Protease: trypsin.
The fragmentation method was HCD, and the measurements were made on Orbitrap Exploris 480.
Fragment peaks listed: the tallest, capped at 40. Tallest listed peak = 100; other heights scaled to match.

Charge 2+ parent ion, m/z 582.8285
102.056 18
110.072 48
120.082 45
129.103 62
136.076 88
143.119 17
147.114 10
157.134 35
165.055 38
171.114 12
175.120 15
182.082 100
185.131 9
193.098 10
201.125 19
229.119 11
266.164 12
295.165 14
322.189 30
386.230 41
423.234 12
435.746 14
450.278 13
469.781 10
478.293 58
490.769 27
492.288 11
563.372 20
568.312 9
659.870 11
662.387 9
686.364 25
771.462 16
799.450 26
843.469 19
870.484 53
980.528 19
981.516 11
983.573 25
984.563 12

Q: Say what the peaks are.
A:
mz,ion
110.072,imm(H)
136.076,imm(Y)
143.119,internal GL-CO
157.134,a(2)
171.114,internal GL
182.082,y(1)
185.131,b(2)
201.125,internal IS
266.164,internal HK
295.165,y(2)
322.189,b(3)
435.746,b(8)²⁺
450.278,b(4)
490.769,y(8)²⁺
492.288,b(9)²⁺
563.372,b(5)
843.469,y(7)
870.484,b(8)
980.528,y(8)
983.573,b(9)

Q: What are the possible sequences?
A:
  ALHKISYGLY 99%

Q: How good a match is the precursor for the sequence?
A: Taking 582.8242 as the calculated m/z, the error equals +7.3 ppm.

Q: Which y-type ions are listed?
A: y1, y2, y7 and y8.

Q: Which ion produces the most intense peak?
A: mz=182.082; ion=y(1); description=the last residue (Y), charge 1+